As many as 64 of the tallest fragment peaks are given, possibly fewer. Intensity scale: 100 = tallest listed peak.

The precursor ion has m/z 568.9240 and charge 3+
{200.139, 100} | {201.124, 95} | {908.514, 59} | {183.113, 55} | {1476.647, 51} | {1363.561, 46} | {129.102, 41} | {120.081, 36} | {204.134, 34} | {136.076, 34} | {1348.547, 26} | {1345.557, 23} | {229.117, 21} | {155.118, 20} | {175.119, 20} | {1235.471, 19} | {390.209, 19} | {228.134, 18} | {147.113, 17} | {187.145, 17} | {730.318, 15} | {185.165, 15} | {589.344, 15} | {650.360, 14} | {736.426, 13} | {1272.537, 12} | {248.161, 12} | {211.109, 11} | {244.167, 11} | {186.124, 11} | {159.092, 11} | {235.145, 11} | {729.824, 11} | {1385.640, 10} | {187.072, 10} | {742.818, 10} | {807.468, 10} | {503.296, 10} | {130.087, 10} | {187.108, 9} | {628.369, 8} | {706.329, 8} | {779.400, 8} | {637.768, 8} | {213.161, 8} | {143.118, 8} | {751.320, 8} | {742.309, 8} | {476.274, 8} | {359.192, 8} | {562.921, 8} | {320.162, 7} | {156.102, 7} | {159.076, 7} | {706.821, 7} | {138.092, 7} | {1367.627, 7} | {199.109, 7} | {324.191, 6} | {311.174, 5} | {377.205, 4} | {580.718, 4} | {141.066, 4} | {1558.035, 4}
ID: EVLGTAFSVGC[+57.0215]QVDGK with a calcium ion in place of two protons (+37.947 Da) (unlocalised)
Confidence in the match: tentative, 40%
Precursor neutral mass: 1703.750 Da
Assigned peaks: imm(F) = 120.081; y1-H2O = 129.102; y1-NH3 = 130.087; y1 = 147.113; y2-H2O = 186.124; y2-NH3 = 187.108; a2 = 201.124; y2 = 204.134; b2-H2O = 211.109; b2 = 229.117; TAF internal = 320.162; b3-H2O = 324.191; precursor-H2O+++ = 562.921; y14-H2O++ = 729.824; y14-NH3++ = 730.318; y13-H2O = 1345.557; y13 = 1363.561; y14 = 1476.647

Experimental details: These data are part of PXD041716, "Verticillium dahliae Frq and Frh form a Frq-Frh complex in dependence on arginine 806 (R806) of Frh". Taxonomy: Verticillium dahliae JR2. Sample details: strain: JR2; material: mycelium; medium: simulated xylem medium; time: 2 days; extract: GFP pull-down eluate. Proteolysis was carried out with trypsin. The experiment used Q Exactive HF as its mass spectrometer. These are deconvoluted peaks, so an ion of higher charge, the precursor included, can appear at its 1+ m/z.